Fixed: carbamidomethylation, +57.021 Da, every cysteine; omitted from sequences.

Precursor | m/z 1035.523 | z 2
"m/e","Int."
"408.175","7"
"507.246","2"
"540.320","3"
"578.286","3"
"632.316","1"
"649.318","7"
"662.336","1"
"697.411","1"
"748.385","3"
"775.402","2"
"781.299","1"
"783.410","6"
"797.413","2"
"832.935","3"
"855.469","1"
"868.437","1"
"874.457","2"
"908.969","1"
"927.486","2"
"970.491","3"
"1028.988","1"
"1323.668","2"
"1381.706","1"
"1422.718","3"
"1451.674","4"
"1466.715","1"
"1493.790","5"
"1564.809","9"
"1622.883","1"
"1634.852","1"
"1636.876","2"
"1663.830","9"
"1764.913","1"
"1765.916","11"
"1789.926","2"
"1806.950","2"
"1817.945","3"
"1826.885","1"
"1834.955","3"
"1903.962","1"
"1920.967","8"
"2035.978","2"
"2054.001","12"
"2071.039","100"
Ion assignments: 408.18 -> y4 | 507.25 -> y5 | 578.29 -> y6 | 649.32 -> y7 | 748.39 -> y8 | 540.32 -> b5 | 1920.97 -> b20-NH3
Sequences that fit: {"LNAQIGVDTHAAMVAAVTSSN": "90%"}
Mods: none; Calculated mass: 2069.0212 Da; Bonds covered: 6 of 20; Protein: ATP synthase subunit delta (AM587_10006251, W2FNE0); Protein positions: 149-169; Neutral mass: 2069.031 Da; Residues whose order the peaks leave open: L1-I5, G6-M13, T18-N21

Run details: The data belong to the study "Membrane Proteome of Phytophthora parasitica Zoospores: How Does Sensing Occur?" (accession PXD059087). Species: Phytophthora nicotianae. The sample: material: zoospore flagella membrane fraction; time: zoospore stage; medium: V8 liquid medium, then 2% water agar for 7 days, zoospores released in water; extract: membrane-enriched (Mem-PER), SDS-PAGE gel band in-gel tryptic digest. Enzyme used for proteolysis: trypsin. The measurements were made on timsTOF Pro.